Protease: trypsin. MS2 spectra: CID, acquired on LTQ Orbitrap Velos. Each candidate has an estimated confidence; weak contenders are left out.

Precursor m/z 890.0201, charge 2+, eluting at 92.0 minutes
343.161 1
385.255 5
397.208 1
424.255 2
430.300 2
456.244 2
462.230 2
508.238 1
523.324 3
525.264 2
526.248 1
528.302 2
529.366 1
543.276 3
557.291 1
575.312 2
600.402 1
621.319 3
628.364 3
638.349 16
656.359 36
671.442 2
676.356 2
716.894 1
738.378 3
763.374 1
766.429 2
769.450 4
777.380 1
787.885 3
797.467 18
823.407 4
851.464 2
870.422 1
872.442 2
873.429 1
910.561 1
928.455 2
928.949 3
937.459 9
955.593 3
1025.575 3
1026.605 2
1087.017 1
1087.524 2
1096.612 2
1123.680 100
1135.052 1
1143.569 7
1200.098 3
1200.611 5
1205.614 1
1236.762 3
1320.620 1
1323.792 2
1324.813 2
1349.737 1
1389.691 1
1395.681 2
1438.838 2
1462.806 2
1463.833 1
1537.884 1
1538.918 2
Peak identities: 430.30 y4+, 529.37 y5+ +V, 600.40 y6+ +A, 671.44 y7+ +A, 955.59 y10+ +GNI, 1123.68 y12+ +PA, 1236.76 y13+ +I, 1323.79 y14+ +S, 1537.88 y16+ +VD, 769.45 y16++, 456.24 b4+, 543.28 b5+ +S, 656.36 b6+ +I, 1349.74 b14+, 1462.81 b15+ +I, 525.26 b5-H2O+, 526.25 b5-NH3+, 638.35 b6-H2O+, 628.36 a6+, 343.16 int QVD
Assignment: IQVDSIPAGNIAAVIGLK [99%]
Modifications: none | Precursor mass error: -2.5 ppm | Matched intensity: 61% | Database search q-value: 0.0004 | Neutral mass: 1778.026 Da | Order not shown by the fragments: I1-Q2, V3-D4, P7-A8, G9-I11, G16-K18